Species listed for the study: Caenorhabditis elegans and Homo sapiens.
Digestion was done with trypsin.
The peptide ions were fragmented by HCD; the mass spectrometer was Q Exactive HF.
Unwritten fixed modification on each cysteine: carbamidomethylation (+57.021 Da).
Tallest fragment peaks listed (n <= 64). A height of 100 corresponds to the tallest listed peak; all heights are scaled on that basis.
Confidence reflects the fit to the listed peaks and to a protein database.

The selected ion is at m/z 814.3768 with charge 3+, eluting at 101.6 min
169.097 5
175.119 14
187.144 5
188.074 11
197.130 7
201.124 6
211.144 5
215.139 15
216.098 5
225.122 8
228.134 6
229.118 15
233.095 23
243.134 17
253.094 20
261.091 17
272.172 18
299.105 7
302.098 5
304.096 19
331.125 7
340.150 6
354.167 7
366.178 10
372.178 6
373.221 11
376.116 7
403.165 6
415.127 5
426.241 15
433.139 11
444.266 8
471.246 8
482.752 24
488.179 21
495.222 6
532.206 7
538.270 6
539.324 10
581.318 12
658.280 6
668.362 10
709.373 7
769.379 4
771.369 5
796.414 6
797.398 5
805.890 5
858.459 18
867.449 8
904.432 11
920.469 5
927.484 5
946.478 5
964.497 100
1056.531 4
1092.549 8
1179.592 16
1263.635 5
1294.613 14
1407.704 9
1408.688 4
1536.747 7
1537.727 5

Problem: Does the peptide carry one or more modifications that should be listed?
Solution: Negative.

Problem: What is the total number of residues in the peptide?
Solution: It has 22 residues.

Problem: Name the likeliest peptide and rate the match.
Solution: MEDGMVEIELDSQPGTQHATPR
ID confidence: firm
Other possibilities: none

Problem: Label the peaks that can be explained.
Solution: 175.12 y1 +R | 272.17 y2 +P | 373.22 y3 +T | 581.32 y5 +HA | 709.37 y6 +Q | 867.45 y8 +GT | 964.50 y9 +P | 482.75 y9²⁺ | 1092.55 y10 +Q | 1179.59 y11 +S | 1294.61 y12 +D | 1407.70 y13 +L | 1536.75 y14 +E | 261.09 b2 +ME | 376.12 b3 +D | 433.14 b4 +G | 426.24 y4-H2O | 946.48 y9-H2O | 538.27 y10-NH3²⁺ | 415.13 b4-H2O | 233.10 a2 | 201.12 VE-CO internal | 215.14 EI-CO internal | 216.10 SQ internal | 225.12 EI-H2O internal | 229.12 VE internal | 243.13 EI internal | 302.10 EDG internal | 304.10 DGM internal | 331.13 DSQ internal | 354.17 EIE-H2O internal | 372.18 EIE internal | 403.17 DGMV internal | 471.25 VEIE internal

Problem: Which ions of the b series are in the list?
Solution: b2, b3 and b4.

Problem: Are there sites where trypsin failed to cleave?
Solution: None.

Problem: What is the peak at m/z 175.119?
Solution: Assignment for m/z 175.119: y1, i.e. the last residue (R), charge 1+.

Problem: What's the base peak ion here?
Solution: The peak at m/z 964.497 is assigned to y9, which represents the last 9 residues (PGTQHATPR), charge 1+.